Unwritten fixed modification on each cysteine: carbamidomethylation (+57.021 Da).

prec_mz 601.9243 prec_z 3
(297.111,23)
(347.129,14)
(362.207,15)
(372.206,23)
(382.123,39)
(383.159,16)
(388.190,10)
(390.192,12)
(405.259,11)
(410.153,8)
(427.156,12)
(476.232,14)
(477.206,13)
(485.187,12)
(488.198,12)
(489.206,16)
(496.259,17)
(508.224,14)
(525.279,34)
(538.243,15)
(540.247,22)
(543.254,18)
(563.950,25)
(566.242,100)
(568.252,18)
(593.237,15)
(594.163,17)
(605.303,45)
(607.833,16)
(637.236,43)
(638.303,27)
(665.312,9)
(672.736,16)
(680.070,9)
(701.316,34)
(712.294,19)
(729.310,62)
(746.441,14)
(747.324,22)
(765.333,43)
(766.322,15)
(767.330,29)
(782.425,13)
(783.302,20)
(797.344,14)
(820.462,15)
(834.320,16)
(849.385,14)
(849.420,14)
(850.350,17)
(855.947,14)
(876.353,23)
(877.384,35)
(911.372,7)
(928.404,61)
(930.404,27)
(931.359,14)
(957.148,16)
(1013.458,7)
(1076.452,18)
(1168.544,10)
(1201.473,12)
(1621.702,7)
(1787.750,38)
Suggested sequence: KGGYCYFYCFSSHK
Certainty: 0.90
Also possible: none
Modified residues: only the fixed ones; Chemical formula: C83H110N20O22S2; Explained intensity: 31%; Protein match: Beta-defensin 9 (Defb9, Q8R2I6); Species: Mus musculus; Precursor neutral mass: 1802.751 Da; Residues the ladder does not order: K1-C5, F10-K14
Assignments:
(297.111,23) (?)
(347.129,14) (?)
(362.207,15) (?)
(372.206,23) (?)
(382.123,39) (?)
(383.159,16) (?)
(388.190,10) (b4-H2O)
(390.192,12) (?)
(405.259,11) (?)
(410.153,8) (?)
(427.156,12) (?)
(476.232,14) (?)
(477.206,13) (?)
(485.187,12) (?)
(488.198,12) (?)
(489.206,16) (?)
(496.259,17) (?)
(508.224,14) (?)
(525.279,34) (?)
(538.243,15) (y8 2+)
(540.247,22) (?)
(543.254,18) (?)
(563.950,25) (?)
(566.242,100) (b5)
(568.252,18) (?)
(593.237,15) (?)
(594.163,17) (?)
(605.303,45) (y5)
(607.833,16) (?)
(637.236,43) (?)
(638.303,27) (?)
(665.312,9) (?)
(672.736,16) (?)
(680.070,9) (?)
(701.316,34) (a6)
(712.294,19) (?)
(729.310,62) (b6)
(746.441,14) (?)
(747.324,22) (y6-H2O)
(765.333,43) (y6)
(766.322,15) (?)
(767.330,29) (?)
(782.425,13) (?)
(783.302,20) (?)
(797.344,14) (?)
(820.462,15) (?)
(834.320,16) (?)
(849.385,14) (?)
(849.420,14) (?)
(850.350,17) (?)
(855.947,14) (?)
(876.353,23) (b7)
(877.384,35) (?)
(911.372,7) (y7-NH3)
(928.404,61) (y7)
(930.404,27) (?)
(931.359,14) (?)
(957.148,16) (?)
(1013.458,7) (?)
(1076.452,18) (?)
(1168.544,10) (?)
(1201.473,12) (?)
(1621.702,7) (?)
(1787.750,38) (?)

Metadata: Source organism: Mus musculus. Sample conditions: material: sperm from caudal epididymis; time: 8 weeks old; multiplexed genotypes: Tmem232 knockout and wild type. The digest was prepared with trypsin. Acquisition instrument: timsTOF Pro. The peak lists were processed by MaxQuant, which moves fragments of known charge to their 1+ m/z.